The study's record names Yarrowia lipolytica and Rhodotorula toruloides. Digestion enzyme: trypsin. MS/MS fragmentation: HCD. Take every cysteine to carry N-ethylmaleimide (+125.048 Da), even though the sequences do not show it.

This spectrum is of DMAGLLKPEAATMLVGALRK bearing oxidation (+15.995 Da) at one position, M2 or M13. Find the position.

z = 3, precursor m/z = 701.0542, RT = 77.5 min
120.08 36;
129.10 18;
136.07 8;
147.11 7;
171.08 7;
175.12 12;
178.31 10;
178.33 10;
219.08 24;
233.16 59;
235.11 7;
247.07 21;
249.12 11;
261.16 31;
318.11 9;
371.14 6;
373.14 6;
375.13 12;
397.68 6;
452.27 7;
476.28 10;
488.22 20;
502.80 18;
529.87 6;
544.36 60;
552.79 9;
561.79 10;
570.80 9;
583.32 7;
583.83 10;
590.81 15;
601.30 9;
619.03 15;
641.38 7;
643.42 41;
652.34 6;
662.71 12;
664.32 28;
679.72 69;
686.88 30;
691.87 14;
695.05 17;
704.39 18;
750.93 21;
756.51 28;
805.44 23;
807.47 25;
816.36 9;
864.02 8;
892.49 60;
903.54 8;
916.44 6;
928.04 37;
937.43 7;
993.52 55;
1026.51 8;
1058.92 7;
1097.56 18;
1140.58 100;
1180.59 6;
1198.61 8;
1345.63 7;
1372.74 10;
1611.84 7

The modification sits at M13, so the peptide is DMAGLLKPEAATM(+15.99)LVGALRK. Supporting ion data: y13²⁺ at 686.88, y15²⁺ at 807.47 and y18²⁺ at 928.04. Fit: M13, not M2.

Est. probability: 0.99
Annotation:
- 679.72: precursor-CH4SO³⁺
- 544.36: y5
- 643.42: y6
- 928.04: y18²⁺
- 686.88: y13²⁺
- 664.32: b13-H2O²⁺
- 756.51: y7
- 807.47: y15²⁺
- 219.08: a2
- 750.93: y14²⁺
- 247.07: b2
- 488.22: b5
- 1097.56: b11
- 129.10: y1-H2O
- 502.80: y9²⁺
- 695.05: precursor-H2O³⁺
- 619.03: y18³⁺
- 590.81: b12-H2O²⁺
- 375.13: b4
- 662.71: y19³⁺
- 1372.74: y13
- 601.30: b6
- 318.11: b3
- 903.54: y8
- 864.02: y16²⁺
- 1198.61: b12
- 452.27: y8²⁺
- 147.11: y1
- 1345.63: b13
- 1180.59: b12-H2O